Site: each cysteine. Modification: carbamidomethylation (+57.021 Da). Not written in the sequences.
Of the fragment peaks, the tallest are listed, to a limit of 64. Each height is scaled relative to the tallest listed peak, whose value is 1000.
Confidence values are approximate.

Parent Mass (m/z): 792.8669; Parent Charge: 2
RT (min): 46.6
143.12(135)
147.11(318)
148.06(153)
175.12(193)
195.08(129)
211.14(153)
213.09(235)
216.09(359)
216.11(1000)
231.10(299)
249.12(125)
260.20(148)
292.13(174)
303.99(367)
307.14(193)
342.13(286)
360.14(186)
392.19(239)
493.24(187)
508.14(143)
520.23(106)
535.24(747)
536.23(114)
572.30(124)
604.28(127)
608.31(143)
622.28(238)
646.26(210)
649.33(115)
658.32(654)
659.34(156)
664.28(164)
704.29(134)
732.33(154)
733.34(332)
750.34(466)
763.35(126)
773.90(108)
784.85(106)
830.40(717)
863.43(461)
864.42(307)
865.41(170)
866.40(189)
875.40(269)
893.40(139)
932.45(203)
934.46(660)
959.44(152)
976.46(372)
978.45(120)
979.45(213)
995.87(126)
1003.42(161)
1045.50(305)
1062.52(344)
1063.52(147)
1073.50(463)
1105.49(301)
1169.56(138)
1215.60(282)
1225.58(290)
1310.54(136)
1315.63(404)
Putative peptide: ETEYQALQETNMK
How sure: 99%
Mods: none | Theoretical neutral mass: 1583.7137 Da | Error: +3.5 ppm | Share of listed intensity explained: 30% | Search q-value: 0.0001 | Protein match: Thyroid hormone receptor interactor 11 (TRIP11, A0A3Q1MQ84) | Protein's organism: Bos taurus | Neutral mass: 1583.719 Da | Order taken from the database: E1-T2, N11-M12
Ion assignments:
- y8, 934.46
- y6, 750.34
- y7, 863.43
- y9, 1062.52
- y1, 147.11
- y9-NH3, 1045.50
- b2, 231.10
- y10, 1225.58
- b3-H2O, 342.13
- y3, 392.19
- y5, 622.28
- b2-H2O, 213.09
- y4, 493.24
- b3, 360.14
- y6-H2O, 732.33
- b6-H2O, 704.29
- y5-H2O, 604.28

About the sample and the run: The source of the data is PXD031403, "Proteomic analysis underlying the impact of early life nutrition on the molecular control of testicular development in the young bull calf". Sample origin: Bos taurus. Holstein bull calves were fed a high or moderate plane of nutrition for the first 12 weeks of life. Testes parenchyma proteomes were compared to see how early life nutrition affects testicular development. Experimental condition: material: testes parenchyma. Proteolysis: trypsin. The spectra come from Q Exactive, and fragmentation was by HCD.